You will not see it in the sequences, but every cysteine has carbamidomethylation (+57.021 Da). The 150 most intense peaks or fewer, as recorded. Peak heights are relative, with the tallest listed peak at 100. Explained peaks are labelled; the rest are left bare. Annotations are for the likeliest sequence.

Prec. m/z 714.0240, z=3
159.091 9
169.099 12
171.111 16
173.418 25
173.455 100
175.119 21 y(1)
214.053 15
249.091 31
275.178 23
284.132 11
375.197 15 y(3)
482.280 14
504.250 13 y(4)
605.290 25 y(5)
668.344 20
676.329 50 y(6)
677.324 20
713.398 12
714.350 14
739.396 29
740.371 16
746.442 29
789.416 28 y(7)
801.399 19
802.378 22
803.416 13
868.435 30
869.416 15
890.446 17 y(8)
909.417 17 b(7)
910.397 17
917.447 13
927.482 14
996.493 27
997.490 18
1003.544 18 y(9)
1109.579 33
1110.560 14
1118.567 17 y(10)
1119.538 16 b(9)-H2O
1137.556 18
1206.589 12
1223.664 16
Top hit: KYM[+15.9949]LENNIDLTLATEAER
Estimated confidence: high, 99%
Mods: oxidation on M3 | Monoisotopic mass: 2139.0518 Da | Precursor error: -0.8 ppm | Share of listed intensity explained: 26% | Cleavages seen: 10 of 17 | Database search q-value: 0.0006 | Source protein: Heavy metal translocating P-type ATPase (HMPREF0397_1123, D5RD38) | Location: 511-528 | Protein's organism: Fusobacterium nucleatum | Measured neutral mass: 2139.050 Da

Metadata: Material from Fusobacterium nucleatum subsp. nucleatum ATCC 23726 was analysed. The study maps the RNA landscape of Fusobacterium nucleatum and tests the regulatory sRNA FoxI by proteomics. Total protein or outer membrane fractions were analysed from bacteria carrying an empty vector, a FoxI overexpression plasmid, or a plasmid expressing the mutant FoxI-3C, with a gel region of interest analysed. Experimental condition: strain: ATCC 23726. Digestion was done with trypsin. Fragment spectra were generated by HCD and measured on Orbitrap Fusion.